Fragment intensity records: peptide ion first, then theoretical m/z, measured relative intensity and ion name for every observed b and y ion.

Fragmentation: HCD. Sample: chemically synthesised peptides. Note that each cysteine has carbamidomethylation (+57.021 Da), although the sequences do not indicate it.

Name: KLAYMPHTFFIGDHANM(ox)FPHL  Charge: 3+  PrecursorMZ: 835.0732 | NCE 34
132.1019 6 y1
242.1863 16 b2
269.1608 61 y2
313.2234 18 b3
366.2136 100 y3
421.2231 13 b7^2
471.7469 16 b8^2
476.2867 15 b4
491.7318 10 y8^2
513.2820 11 y4
545.2811 8 b9^2
577.7560 5 y10^2
607.3272 24 b5
618.8154 5 b10^2
634.2980 5 y11^2
660.3174 5 y5
704.3800 8 b6
761.3816 3 b13^2
774.3604 11 y6
829.9110 5 b14^2
831.8903 5 y14^2
841.4389 3 b7
845.3975 11 y7
865.4296 3 b15^2
900.4197 10 y15^2
922.4510 6 b16^2
942.4866 5 b8
948.9462 19 y16^2
982.4564 13 y8
995.9688 5 b17^2
1089.5551 3 b9
1131.5166 5 y19^2
1154.5048 13 y10

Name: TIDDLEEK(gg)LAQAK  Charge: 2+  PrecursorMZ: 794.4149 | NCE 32
147.1128 22 y1
215.1390 53 b2
218.1499 35 y2
330.1660 15 b3
346.2085 31 y3
417.2456 64 y4
445.1929 40 b4
530.3297 34 y5
687.3490 20 y11^2
772.4676 47 y6
901.5101 70 y7
1030.5527 100 y8
1143.6368 21 y9
1258.6637 31 y10
1373.6907 80 y11

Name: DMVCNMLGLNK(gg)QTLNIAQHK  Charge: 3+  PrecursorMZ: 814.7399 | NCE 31
147.1128 7 y1
247.0747 100 b2
284.1717 24 y2
346.1431 27 b3
412.2303 10 y3
483.2674 32 y4
506.1738 4 b4
596.3515 13 y5
620.2167 4 b5
647.8649 13 y10^2
704.8864 19 y11^2
710.3944 28 y6
751.2572 9 b6
761.4285 7 y12^2
789.9391 62 y13^2
823.4785 17 y7
846.4812 45 y14^2
912.0015 24 y15^2
924.5261 39 y8
969.0229 36 y16^2
1049.0382 64 y17^2
1052.5847 20 y9
1098.5724 19 y18^2
1294.7227 8 y10
1408.7655 8 y11
1578.8711 6 y13